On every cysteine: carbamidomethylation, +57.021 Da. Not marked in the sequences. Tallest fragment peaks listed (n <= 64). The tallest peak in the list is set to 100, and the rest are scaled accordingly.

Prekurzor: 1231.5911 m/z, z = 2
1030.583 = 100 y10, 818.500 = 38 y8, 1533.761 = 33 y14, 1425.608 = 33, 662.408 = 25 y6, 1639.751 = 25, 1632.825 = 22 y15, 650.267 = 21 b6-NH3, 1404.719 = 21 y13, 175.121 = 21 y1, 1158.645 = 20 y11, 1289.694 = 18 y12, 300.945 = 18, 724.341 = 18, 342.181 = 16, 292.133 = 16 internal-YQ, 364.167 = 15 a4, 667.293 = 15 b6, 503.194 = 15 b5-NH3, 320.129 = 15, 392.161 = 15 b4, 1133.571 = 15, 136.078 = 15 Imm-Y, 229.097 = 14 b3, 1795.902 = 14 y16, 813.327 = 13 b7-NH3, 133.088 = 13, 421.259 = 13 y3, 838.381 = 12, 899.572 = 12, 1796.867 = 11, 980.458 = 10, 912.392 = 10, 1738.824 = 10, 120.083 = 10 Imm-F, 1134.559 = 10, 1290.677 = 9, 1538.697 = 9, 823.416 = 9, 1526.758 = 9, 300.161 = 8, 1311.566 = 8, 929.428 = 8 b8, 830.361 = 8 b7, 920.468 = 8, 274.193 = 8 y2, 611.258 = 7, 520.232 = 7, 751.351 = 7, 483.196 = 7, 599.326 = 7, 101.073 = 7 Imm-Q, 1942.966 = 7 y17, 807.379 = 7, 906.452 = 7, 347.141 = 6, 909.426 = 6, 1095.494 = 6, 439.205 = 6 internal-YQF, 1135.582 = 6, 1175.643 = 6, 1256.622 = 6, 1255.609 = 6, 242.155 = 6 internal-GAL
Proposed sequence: GGNYQFYVEDMQPDGVGALFVR
Reliability: 0.99
Alternative assignments: -
Formula: C111H160N28O34S
Cleavages seen: 15 of 21
Source protein: Exodeoxyribonuclease 7 large subunit (xseA, A0A291KHF5)
Position in protein: 95-116
Neutral mass: 2461.168 Da

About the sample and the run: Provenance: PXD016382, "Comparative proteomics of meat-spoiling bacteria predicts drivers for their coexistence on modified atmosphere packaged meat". Conditions of this sample: material: bacterial cells; medium: meat simulation medium; time: exponential growth phase. The proteins underwent trypsin digestion. Recorded with HCD fragmentation (instrument: Q Exactive HF-X).